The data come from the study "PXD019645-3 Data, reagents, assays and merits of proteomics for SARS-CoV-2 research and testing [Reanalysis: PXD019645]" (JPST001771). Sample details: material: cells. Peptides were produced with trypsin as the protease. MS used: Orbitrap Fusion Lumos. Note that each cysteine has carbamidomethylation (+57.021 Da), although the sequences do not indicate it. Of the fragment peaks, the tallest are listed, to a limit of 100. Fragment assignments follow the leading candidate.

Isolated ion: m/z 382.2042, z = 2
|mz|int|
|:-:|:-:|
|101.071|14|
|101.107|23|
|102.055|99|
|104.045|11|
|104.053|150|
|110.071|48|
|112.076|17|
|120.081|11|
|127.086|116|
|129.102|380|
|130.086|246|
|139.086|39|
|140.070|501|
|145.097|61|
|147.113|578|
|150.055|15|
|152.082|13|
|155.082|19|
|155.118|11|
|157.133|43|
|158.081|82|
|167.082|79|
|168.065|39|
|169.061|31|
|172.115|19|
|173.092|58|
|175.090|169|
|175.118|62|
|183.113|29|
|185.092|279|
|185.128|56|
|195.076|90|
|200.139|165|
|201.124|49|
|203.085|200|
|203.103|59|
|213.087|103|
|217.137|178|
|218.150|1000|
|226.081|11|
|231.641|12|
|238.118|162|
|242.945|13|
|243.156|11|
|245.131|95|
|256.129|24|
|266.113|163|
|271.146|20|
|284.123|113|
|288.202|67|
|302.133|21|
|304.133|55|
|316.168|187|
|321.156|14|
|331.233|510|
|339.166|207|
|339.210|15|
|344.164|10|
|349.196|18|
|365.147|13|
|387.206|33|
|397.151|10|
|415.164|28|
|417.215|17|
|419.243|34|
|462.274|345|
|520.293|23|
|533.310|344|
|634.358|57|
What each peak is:
218.150	y_2
147.113	y_1
331.233	y_3
129.102	y_1-H2O
462.274	y_4
533.310	y_5
130.086	y_1-NH3
203.085	int AM
316.168	int AMI
217.137	int MI-CO
175.090	int AM-CO
200.139	y_2-H2O
104.053	immonium M
284.123	b_3-H2O
213.087	b_2-H2O
102.055	a_1
245.131	int MI
145.097	int TA-CO
203.103	a_2
173.092	int TA
634.358	y_6
185.128	int IA
304.133	int TAM
201.124	y_2-NH3
157.133	int IA-CO
387.206	int AMIA
415.164	b_4-H2O
101.107	immonium K
302.133	b_3
155.082	int TA-H2O
417.215	int TAMI
231.641	y_4²⁺
Proposed sequence: ETAMIAK, 0.99
Mods: none
Chemical formula: C32H58N8O11S
Theoretical neutral mass: 762.3946 Da
Backbone bonds with an ion: 6 of 6
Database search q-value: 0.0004
Order taken from the database: none